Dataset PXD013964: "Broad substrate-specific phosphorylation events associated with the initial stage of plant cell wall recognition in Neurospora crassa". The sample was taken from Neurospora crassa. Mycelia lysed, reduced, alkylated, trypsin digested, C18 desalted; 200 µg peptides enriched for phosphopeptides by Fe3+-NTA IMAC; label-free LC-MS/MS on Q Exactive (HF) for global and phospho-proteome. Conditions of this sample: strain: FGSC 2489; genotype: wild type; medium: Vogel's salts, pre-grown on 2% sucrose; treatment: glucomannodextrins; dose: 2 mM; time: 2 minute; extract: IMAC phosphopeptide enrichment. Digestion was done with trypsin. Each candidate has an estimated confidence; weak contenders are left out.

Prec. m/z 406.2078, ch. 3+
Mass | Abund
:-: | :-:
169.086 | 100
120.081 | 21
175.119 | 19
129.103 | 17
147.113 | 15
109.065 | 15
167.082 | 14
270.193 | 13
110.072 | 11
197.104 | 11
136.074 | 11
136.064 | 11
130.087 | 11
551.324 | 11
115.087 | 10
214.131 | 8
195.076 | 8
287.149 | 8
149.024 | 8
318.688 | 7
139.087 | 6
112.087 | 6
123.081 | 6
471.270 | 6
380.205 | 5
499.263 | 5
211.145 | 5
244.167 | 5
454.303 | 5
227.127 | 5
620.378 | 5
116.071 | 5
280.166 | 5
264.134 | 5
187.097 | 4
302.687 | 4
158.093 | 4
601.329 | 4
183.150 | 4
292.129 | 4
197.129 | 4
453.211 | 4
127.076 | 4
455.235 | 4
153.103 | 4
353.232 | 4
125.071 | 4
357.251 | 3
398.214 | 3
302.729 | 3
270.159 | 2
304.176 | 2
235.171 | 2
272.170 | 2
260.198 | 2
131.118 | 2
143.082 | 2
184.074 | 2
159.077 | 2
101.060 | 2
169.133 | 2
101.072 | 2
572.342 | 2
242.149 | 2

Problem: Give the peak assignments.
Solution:
147.11: y1
260.20: y2
357.25: y3
454.30: y4
214.13: b2
398.21: b4
499.26: b5
129.10: y1-H2O
130.09: y1-NH3
620.38: y6-H3PO4
197.10: b2-NH3
380.21: b4-H2O
471.27: a5
112.09: imm R-NH3

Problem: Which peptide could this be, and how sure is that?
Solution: GRPSTPS(ph)PPLK (confidence 0.95)

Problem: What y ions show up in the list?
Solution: y1, y2, y3 and y4.

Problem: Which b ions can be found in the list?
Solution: b2, b4 and b5.

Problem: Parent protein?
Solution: protein-tyrosine-phosphatase (NCU06252, Q7SB61), residues 629 to 639.